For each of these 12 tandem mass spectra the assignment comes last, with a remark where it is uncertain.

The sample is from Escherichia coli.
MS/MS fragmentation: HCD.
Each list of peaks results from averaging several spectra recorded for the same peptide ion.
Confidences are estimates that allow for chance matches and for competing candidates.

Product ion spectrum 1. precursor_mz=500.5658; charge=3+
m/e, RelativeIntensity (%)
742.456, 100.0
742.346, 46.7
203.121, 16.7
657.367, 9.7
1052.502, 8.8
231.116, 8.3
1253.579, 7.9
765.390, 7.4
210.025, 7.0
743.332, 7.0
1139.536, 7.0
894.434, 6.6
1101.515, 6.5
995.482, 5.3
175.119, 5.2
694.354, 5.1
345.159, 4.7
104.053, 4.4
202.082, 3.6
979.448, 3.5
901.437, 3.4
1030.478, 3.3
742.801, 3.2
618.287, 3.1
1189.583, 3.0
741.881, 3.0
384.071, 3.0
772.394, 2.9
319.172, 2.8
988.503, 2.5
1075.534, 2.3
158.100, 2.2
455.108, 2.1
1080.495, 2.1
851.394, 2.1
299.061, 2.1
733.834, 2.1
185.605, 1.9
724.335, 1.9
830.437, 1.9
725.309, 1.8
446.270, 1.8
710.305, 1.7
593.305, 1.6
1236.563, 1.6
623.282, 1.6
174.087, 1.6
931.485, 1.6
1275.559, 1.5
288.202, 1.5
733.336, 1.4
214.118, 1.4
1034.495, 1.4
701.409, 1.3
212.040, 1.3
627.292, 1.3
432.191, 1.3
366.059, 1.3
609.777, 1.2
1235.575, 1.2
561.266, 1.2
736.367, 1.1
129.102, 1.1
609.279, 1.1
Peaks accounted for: 742.346 b(8)-64, 1052.502 y(10), 1253.579 y(12), 765.390 y(7), 1139.536 y(11), 894.434 y(8), 995.482 y(9), 175.119 y(1), 694.354 y(6), 104.053 imm(M), 618.287 y(12)-18(2+), 1189.583 y(12)-64, 988.503 y(10)-64, 1075.534 y(11)-64, 830.437 y(8)-64, 446.270 y(4), 593.305 y(5), 1236.563 y(12)-18 isotope, 931.485 y(9)-64, 288.202 y(2), 1034.495 y(10)-18, 627.292 y(12)(2+), 1235.575 y(12)-18, 561.266 y(11)-18(2+)
Sequences that fit:
  M[Oxidation]VNSGTEATM[Oxidation]SAIR: almost certain
Calculated monoisotopic mass: 1498.6756 Da
Source protein: Glutamate-1-semialdehyde 2,1-aminomutase (hemL, P23893)
Taxon: Escherichia coli
Residues the ladder does not order: M1-V2, S11-A12

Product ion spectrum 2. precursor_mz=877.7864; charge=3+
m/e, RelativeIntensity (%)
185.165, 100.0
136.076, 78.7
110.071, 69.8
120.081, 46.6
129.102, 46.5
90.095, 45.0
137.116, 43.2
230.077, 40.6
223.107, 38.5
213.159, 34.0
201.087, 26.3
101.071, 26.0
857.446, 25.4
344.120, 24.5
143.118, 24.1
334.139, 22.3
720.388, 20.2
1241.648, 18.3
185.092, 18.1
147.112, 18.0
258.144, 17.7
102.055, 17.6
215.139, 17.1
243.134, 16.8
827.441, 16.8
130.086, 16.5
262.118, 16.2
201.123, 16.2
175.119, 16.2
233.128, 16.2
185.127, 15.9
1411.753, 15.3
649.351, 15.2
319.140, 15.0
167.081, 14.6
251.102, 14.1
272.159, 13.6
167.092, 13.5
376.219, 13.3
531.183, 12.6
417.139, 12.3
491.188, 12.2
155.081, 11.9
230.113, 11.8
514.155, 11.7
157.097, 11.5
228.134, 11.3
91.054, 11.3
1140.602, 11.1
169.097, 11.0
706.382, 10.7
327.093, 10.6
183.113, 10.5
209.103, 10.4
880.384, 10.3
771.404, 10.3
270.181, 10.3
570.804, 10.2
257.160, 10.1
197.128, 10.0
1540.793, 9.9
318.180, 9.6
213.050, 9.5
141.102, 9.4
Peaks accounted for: 185.165 a(2), 110.071 imm(H), 120.081 imm(F), 129.102 y(1)-18, 213.159 b(2), 101.071 imm(Q), 857.446 y(8), 344.120 internal NDN, 720.388 y(7), 147.112 y(1), 258.144 y(2)-17, 102.055 imm(E), 130.086 y(1)-17, 649.351 y(6), 319.140 internal NFG, 376.219 y(3), 491.188 internal NDNF, 1140.602 y(11)-18, 570.804 y(11)-18(2+), 257.160 y(2)-18, 318.180 internal FGI
Sequences that fit:
  VINDNFGIIEGLM[Carbamidomethyl]TTVHATTATQK: more likely than not
  [Carbamidomethyl]-VINDNFGIIEGLMTTVHATTATQK: less likely
  VINDNFGIIE[Carbamidomethyl]GLMTTVHATTATQK: less likely
Positional isomers that this scan does not fully resolve.
Source protein: Glyceraldehyde-3-phosphate dehydrogenase A (gapA, P0A9B2)
Taxon: Escherichia coli

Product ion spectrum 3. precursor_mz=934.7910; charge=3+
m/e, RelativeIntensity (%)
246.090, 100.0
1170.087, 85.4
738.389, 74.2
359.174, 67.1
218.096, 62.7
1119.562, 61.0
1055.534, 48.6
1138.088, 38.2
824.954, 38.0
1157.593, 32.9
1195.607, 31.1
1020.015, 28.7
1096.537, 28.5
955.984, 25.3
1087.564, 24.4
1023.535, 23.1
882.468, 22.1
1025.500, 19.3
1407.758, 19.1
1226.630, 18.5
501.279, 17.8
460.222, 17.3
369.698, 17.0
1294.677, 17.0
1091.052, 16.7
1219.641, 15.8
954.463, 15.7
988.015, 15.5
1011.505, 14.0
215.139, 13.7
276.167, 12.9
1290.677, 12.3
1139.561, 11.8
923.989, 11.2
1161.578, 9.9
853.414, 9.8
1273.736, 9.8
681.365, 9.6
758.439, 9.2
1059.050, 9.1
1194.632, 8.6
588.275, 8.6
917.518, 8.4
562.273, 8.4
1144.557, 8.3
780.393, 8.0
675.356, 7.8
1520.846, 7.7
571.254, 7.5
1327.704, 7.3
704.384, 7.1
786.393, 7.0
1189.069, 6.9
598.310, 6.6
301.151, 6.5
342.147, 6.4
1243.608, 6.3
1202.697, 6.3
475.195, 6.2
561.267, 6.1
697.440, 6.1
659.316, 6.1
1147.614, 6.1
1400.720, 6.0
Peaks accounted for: 246.090 b(2), 359.174 b(3), 218.096 a(2), 501.279 y(4), 460.222 b(4), 276.167 y(2), 588.275 b(6), 571.254 b(6)-17, 786.393 y(7), 301.151 internal TGAA, 342.147 b(3)-17, 1243.608 y(12), 659.316 b(7)
Sequences that fit:
  NMITGAAQM[Oxidation]D[Carbamidomethyl]GAILVVAATDGPMPQTR: highly likely
  NMITGAAQM[Oxidation]DGAILVVAATDGPM[Carbamidomethyl]PQTR: less likely
Positional isomers that this scan does not fully resolve.
Calculated monoisotopic mass: 2801.3510 Da
Residues the ladder does not order: N1-M2, G5-A6, Q8-V15, V16-D20, G21-M23, P24-Q25, T26-R27

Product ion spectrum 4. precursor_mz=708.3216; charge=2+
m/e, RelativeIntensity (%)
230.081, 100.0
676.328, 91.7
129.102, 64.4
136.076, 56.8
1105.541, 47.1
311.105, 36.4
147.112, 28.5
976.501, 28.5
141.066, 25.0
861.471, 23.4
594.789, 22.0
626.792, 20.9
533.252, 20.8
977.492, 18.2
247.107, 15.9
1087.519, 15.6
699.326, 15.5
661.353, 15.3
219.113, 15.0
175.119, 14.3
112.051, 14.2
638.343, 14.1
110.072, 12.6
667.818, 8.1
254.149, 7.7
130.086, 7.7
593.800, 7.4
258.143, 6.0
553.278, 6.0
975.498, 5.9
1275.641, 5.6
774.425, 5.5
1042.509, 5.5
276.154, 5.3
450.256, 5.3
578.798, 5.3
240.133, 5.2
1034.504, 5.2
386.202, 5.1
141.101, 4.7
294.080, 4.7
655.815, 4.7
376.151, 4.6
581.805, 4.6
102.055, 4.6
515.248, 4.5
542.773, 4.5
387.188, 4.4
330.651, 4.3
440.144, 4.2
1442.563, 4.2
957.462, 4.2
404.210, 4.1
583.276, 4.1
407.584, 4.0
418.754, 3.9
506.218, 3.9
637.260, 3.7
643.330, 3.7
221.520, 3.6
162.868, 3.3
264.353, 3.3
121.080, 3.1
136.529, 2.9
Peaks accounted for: 676.328 prec-64(2+), 129.102 y(1)-18, 136.076 imm(Y), 1105.541 y(9), 311.105 b(2), 147.112 y(1), 976.501 y(8), 861.471 y(7), 594.789 y(10)-64(2+), 626.792 y(10)(2+), 533.252 y(4), 977.492 y(8) isotope, 247.107 b(2)-64, 1087.519 y(9)-18, 699.326 prec-18(2+), 661.353 y(5), 130.086 y(1)-17, 258.143 y(2)-18, 553.278 y(9)(2+), 774.425 y(6), 276.154 y(2), 386.202 y(3)-18, 376.151 b(3)-64, 102.055 imm(E), 515.248 y(4)-18, 387.188 y(3)-17, 440.144 b(3), 404.210 y(3), 643.330 y(5)-18
Sequences that fit:
  YM[Oxidation]EN[Deamidated]SLKEQEK: almost certain
Calculated monoisotopic mass: 1414.6286 Da
Source protein: FKBP-type peptidyl-prolyl cis-trans isomerase FkpA (fkpA, P45523)
Taxon: Escherichia coli
Residues the ladder does not order: none

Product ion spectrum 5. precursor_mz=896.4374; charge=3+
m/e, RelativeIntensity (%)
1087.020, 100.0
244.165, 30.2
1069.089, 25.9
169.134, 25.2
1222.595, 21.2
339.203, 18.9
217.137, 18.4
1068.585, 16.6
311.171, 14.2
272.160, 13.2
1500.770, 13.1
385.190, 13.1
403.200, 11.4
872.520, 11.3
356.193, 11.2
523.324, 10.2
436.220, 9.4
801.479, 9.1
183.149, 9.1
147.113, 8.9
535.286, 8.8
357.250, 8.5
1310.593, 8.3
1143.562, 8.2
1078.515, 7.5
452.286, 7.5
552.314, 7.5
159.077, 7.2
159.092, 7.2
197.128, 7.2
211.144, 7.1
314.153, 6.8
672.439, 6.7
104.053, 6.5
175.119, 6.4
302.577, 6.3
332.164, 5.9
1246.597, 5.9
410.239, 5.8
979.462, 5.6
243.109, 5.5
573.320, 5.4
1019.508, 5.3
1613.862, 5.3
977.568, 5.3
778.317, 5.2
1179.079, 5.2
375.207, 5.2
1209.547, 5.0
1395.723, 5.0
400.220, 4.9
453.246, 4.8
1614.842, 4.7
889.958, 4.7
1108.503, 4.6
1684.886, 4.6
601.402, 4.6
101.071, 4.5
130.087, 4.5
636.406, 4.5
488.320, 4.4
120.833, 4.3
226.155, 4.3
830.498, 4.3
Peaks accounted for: 244.165 y(2), 272.160 b(3), 147.113 y(1), 357.250 y(3), 159.077 b(2), 104.053 imm(M), 573.320 y(5), 1019.508 b(11), 400.220 b(4), 101.071 imm(Q), 130.087 y(1)-17, 226.155 y(2)-18
Sequences that fit:
  SALQYAASVAGLMITTEC[Carboxymethyl]M[Oxidation]VTDLPK: about even
  SALQYAASVAGLM[Oxidation]ITTEC[Carboxymethyl]MVTDLPK: about even
Positional isomers that this scan does not fully resolve.
Source protein: Chaperonin GroEL (groEL, P0A6F5)
Taxon: Escherichia coli

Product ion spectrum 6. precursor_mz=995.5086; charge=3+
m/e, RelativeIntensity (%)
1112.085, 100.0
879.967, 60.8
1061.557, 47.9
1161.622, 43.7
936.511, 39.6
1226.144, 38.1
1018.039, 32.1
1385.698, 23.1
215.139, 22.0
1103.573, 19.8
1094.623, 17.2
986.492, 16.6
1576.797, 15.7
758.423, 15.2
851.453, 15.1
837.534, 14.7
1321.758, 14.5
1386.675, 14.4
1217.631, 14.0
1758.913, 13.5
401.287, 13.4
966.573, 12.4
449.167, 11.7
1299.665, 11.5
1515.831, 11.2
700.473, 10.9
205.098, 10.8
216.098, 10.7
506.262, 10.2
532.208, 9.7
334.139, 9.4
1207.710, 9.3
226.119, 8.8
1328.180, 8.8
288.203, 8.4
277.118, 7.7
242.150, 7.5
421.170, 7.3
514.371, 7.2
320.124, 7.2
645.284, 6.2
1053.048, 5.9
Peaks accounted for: 1112.085 y(20)(2+), 879.967 y(16)(2+), 1061.557 y(19)(2+), 1161.622 y(21)(2+), 936.511 y(17)(2+), 1226.144 y(22)(2+), 1018.039 y(18)(2+), 1385.698 y(25)(2+), 215.139 b(2), 1103.573 y(20)-17(2+), 1094.623 y(9), 758.423 y(13)(2+), 851.453 y(15)(2+), 837.534 y(7), 1321.758 y(11), 1217.631 y(22)-17(2+), 1758.913 y(16), 401.287 y(3), 966.573 y(8), 449.167 internal NGF[Deamidated]E, 1515.831 y(13), 700.473 y(6), 216.098 internal TN, 1207.710 y(10), 288.203 y(2), 242.150 internal LQ, 421.170 internal TNGF[Deamidated], 514.371 y(4), 320.124 internal NGF[Deamidated], 645.284 b(6)-18, 1053.048 y(19)-17(2+)
Sequences that fit:
  LTNGF[Deamidated]EVTSYIGGEGHNLQEHSVILIR: almost certain
Calculated monoisotopic mass: 2983.5039 Da
Source protein: Small ribosomal subunit protein uS12 (rpsL, P0A7S3)
Taxon: Escherichia coli
Residues the ladder does not order: L1-T2, N3-F5, G13-E14, G15-H16, S22-V23, I26-R27

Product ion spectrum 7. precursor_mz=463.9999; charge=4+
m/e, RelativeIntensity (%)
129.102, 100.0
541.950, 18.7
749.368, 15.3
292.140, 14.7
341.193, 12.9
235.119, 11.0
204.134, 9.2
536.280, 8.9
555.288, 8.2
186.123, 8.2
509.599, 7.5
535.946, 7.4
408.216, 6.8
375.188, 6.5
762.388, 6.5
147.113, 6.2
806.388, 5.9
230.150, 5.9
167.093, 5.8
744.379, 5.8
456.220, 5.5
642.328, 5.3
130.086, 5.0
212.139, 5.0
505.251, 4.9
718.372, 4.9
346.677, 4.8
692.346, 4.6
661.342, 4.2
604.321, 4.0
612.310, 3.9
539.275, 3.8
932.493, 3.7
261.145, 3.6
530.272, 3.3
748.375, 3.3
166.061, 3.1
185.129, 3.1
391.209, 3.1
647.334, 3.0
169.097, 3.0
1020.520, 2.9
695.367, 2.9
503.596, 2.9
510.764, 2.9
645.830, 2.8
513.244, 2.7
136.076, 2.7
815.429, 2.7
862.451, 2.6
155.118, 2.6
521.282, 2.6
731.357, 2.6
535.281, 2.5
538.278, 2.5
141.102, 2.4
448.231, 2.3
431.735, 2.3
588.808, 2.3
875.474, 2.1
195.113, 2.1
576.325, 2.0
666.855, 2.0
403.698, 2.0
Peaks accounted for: 129.102 y(1)-18, 541.950 y(15)(3+), 749.368 y(7), 341.193 y(3), 204.134 y(2), 555.288 y(5), 186.123 y(2)-18, 509.599 y(14)(3+), 375.188 y(7)(2+), 147.113 y(1), 230.150 b(2), 456.220 y(4), 130.086 y(1)-17, 212.139 b(2)-18, 346.677 y(6)(2+), 692.346 y(6), 604.321 internal PHVNVG, 539.275 y(10)(2+), 530.272 y(10)-18(2+), 1020.520 y(9), 695.367 y(13)(2+), 510.764 y(9)(2+), 645.830 y(12)(2+), 862.451 y(8), 731.357 y(7)-18, 448.231 internal PHVN, 588.808 y(11)(2+)
Sequences that fit:
  TKPHVNVGT[Carbamidomethyl]IGHVDHGK: almost certain
Calculated monoisotopic mass: 1851.9704 Da
Residues the ladder does not order: T1-K2

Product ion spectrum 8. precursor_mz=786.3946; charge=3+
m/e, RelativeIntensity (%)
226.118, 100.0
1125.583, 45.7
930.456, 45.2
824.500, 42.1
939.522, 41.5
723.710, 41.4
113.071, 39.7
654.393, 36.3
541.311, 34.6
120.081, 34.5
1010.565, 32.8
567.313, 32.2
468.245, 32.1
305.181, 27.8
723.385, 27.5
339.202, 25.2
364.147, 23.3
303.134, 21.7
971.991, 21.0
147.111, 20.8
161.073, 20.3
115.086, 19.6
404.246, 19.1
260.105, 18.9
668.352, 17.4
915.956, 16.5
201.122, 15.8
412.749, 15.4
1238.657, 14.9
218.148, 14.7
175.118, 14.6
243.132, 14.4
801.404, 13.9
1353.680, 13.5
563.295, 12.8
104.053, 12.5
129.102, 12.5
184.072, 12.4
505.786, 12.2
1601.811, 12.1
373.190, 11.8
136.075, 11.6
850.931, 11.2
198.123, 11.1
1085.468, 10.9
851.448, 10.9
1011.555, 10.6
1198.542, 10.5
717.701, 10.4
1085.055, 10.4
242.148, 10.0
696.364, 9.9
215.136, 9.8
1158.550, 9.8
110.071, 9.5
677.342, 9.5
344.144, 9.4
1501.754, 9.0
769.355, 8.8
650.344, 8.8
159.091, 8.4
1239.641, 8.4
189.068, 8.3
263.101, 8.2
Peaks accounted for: 226.118 internal PQ, 1125.583 y(11), 824.500 y(8), 939.522 y(9), 723.710 y(20)(3+), 654.393 y(6), 541.311 y(5), 120.081 imm(F), 1010.565 y(10), 567.313 internal PQIEV, 468.245 internal PQIE, 305.181 y(3), 339.202 internal PQI, 147.111 y(1), 161.073 a(2), 404.246 y(4), 668.352 y(13)-18(2+), 915.956 y(17)(2+), 201.122 y(2)-17, 412.749 y(8)(2+), 1238.657 y(12), 218.148 y(2), 243.132 internal IE, 1353.680 y(13), 563.295 y(11)(2+), 104.053 imm(M), 129.102 y(1)-18, 505.786 y(10)(2+), 198.123 internal PQ-28, 851.448 y(16)(2+), 1011.555 y(10) isotope, 1085.055 y(20)(2+), 242.148 internal QI, 215.136 internal IE-28, 110.071 imm(H), 677.342 y(13)(2+), 344.144 internal DID, 1501.754 y(14), 1239.641 y(12) isotope, 189.068 b(2)
Sequences that fit:
  GMPQIEVTF[Deamidated]DIDADGILHVSAK: almost certain
Calculated monoisotopic mass: 2356.1621 Da
Source protein: Chaperone protein DnaK (dnaK, P0A6Y8)
Taxon: Escherichia coli
Residues the ladder does not order: G1-M2, P3-I5, V7-T8, G15-I16

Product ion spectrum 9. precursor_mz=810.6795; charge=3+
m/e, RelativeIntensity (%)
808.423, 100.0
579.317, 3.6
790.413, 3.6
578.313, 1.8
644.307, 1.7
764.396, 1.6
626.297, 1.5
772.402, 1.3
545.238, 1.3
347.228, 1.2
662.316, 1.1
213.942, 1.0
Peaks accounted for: 790.413 y(8)-17, 578.313 y(6), 347.228 y(3)
Sequences that fit:
  APNT[Phospho]PASGANGDGSMSQTQSGSTVK: less likely
  APNTPASGANGDGSMS[Phospho]QTQSGSTVK: less likely
  APNTPASGANGDGSMSQT[Phospho]QSGSTVK: less likely
  APNTPASGANGDGS[Phospho]MSQTQSGSTVK: less likely
Positional isomers that this scan does not fully resolve.

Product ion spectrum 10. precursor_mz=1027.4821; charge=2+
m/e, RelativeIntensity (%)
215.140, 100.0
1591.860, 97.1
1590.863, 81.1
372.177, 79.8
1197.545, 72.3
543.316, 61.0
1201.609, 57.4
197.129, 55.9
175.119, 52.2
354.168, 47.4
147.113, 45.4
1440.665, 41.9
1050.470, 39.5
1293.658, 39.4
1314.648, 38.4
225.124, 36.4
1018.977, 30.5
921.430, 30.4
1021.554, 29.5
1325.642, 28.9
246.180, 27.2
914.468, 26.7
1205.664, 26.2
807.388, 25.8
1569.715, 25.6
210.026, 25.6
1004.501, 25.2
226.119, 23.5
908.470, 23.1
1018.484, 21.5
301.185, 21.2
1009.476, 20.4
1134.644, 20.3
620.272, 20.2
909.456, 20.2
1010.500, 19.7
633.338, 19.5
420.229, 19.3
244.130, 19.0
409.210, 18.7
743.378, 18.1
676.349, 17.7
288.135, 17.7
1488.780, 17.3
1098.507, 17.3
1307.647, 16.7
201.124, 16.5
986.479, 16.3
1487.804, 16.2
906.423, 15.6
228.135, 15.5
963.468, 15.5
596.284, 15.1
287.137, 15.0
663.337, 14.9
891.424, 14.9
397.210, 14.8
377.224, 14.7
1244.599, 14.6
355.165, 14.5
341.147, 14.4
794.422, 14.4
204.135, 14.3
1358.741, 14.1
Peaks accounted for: 215.140 a(2), 372.177 b(3), 1197.545 y(10), 354.168 b(3)-18, 147.113 y(1), 1440.665 y(12), 1050.470 y(9), 225.124 b(2)-18, 1018.977 prec-17(2+), 921.430 y(8), 1325.642 y(11), 246.180 y(2), 807.388 y(7), 1569.715 y(13), 1004.501 b(8), 1018.484 prec-18(2+), 420.229 y(3), 244.130 internal DK, 676.349 y(6), 986.479 b(8)-18, 906.423 y(15)(2+), 355.165 b(3)-18 isotope
Sequences that fit:
  EIELEDKFENMGAQM[Carbamyl]VK: almost certain
Calculated monoisotopic mass: 2052.9496 Da
Source protein: Chaperonin GroEL (groEL, P0A6F5)
Taxon: Escherichia coli
Residues the ladder does not order: E1-I2, G12-Q14

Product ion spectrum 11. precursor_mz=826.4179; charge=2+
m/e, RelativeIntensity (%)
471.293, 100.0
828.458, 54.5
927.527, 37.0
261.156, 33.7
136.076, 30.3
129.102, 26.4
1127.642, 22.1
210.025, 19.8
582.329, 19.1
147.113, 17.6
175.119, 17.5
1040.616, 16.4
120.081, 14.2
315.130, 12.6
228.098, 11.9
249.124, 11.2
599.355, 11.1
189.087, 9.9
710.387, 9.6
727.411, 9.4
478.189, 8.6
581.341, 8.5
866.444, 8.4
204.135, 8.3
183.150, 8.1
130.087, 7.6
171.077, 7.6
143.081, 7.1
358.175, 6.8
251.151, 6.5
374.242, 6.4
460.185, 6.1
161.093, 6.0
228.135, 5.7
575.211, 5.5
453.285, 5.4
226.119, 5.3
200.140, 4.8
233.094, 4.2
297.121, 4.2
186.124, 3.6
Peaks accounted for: 471.293 y(5), 828.458 y(8), 927.527 y(9), 261.156 y(3), 136.076 imm(Y), 129.102 y(1)-18, 1127.642 y(11), 582.329 y(6)-17, 147.113 y(1), 1040.616 y(10), 315.130 b(4)-18, 228.098 b(3)-18, 599.355 y(6), 189.087 b(2), 710.387 y(7)-17, 727.411 y(7), 204.135 y(2), 130.087 y(1)-17, 171.077 b(2)-18, 358.175 internal TQQ, 374.242 y(4), 161.093 a(2), 228.135 internal LGG, 226.119 internal QP, 186.124 y(2)-18
Sequences that fit:
  STGSY[Nitrosyl]SLVTQQPLGGK: almost certain
Calculated monoisotopic mass: 1650.8213 Da
Source protein: DNA-directed RNA polymerase subunit beta (rpoB, P0A8V2)
Taxon: Escherichia coli
Residues the ladder does not order: S1-T2, G3-Y5

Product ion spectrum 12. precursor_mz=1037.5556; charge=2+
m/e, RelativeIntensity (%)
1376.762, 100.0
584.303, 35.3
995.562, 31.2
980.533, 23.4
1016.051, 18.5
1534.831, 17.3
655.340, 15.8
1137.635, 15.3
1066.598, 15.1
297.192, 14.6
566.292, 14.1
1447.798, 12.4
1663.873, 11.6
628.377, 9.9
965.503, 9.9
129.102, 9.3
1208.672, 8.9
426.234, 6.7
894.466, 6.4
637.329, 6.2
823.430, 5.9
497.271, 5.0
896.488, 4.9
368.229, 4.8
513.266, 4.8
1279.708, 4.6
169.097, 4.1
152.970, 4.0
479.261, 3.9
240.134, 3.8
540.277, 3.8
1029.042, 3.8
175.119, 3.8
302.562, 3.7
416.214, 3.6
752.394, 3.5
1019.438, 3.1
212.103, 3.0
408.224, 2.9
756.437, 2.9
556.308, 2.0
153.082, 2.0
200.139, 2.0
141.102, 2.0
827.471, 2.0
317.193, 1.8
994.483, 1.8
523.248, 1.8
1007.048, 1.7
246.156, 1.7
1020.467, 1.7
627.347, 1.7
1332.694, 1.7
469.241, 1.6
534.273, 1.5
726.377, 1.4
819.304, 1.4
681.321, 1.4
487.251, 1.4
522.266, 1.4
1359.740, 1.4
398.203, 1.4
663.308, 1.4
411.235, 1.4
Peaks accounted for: 1376.762 y(15), 584.303 internal PAKESA, 995.562 y(10), 980.533 y(21)(2+), 1534.831 y(17), 1137.635 y(12), 1066.598 y(11), 297.192 internal PAK, 566.292 internal PAAQPT, 1447.798 y(16), 1663.873 y(18), 628.377 y(6), 1208.672 y(13), 426.234 internal PAKE, 823.430 y(18)-18(2+), 896.488 y(19)(2+), 513.266 internal PAKES, 1279.708 y(14), 169.097 internal PA, 479.261 internal PAAAAP, 240.134 internal APA, 540.277 b(5), 1029.042 prec-17(2+), 175.119 y(1), 416.214 internal AKES, 212.103 b(2), 756.437 y(7), 200.139 internal AK, 141.102 internal PA-28, 827.471 y(8), 317.193 y(3), 523.248 b(5)-17, 246.156 y(2), 681.321 b(7)-17, 522.266 b(5)-18, 1359.740 y(15)-17, 398.203 internal AQPT, 411.235 b(4)
Sequences that fit:
  [Carbamyl]-APAKESAPAAAAPAAQPTLAAR: highly likely
  APAK[Carbamyl]ESAPAAAAPAAQPTLAAR: less likely
Positional isomers that this scan does not fully resolve.
Calculated monoisotopic mass: 2073.0967 Da
Residues the ladder does not order: P13-A14, P17-L19